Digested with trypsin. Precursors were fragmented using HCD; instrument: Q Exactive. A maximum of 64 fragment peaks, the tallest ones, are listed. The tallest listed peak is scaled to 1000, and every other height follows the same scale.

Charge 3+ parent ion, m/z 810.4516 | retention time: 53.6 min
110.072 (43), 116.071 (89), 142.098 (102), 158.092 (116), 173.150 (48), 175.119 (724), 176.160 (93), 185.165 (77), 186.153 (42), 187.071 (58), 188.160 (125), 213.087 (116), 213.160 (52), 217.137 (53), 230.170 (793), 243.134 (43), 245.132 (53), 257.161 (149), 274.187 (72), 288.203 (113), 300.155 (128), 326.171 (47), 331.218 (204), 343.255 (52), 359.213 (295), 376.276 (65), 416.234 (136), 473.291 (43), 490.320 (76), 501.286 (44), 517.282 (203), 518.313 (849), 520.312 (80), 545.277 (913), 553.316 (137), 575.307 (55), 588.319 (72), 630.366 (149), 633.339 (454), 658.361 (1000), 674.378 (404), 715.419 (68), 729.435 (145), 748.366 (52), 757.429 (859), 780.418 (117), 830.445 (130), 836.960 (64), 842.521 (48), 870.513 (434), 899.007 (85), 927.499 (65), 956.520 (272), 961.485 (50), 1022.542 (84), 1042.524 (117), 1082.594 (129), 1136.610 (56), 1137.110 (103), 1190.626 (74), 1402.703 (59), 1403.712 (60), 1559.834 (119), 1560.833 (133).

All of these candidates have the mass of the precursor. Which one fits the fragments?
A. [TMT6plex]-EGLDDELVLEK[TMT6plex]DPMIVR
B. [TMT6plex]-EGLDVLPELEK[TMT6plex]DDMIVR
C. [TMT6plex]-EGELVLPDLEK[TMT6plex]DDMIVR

Answer: C

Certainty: confident
Ions assigned: 175.12 -> y1; 274.19 -> y2; 518.31 -> y4; 633.34 -> y5; 748.37 -> y6; 553.32 -> y7(2+); 674.38 -> y9(2+); 1559.83 -> y11; 780.42 -> y11(2+); 836.96 -> y12(2+); 359.21 -> b1; 416.23 -> b2; 545.28 -> b3; 658.36 -> b4; 757.43 -> b5; 870.51 -> b6; 1082.59 -> b8; 899.01 -> b12(2+); 956.52 -> b13(2+); 158.09 -> y1-17; 257.16 -> y2-17; 501.29 -> y4-17; 331.22 -> a1; 517.28 -> a3; 630.37 -> a4; 729.44 -> a5; 842.52 -> a6; 185.17 -> int LV-28; 187.07 -> int GE; 213.09 -> int PD; 213.16 -> int LV; 217.14 -> int MI-28; 243.13 -> int EL; 245.13 -> int MI; 300.16 -> int GEL; 326.17 -> int LPD; 473.29 -> int K[TMT6plex]D; 588.32 -> int K[TMT6plex]DD; 715.42 -> int DLEK[TMT6plex]; 927.50 -> int PDLEK[TMT6plex]D; 230.17 -> whole tag; 1560.83 -> y11 M+1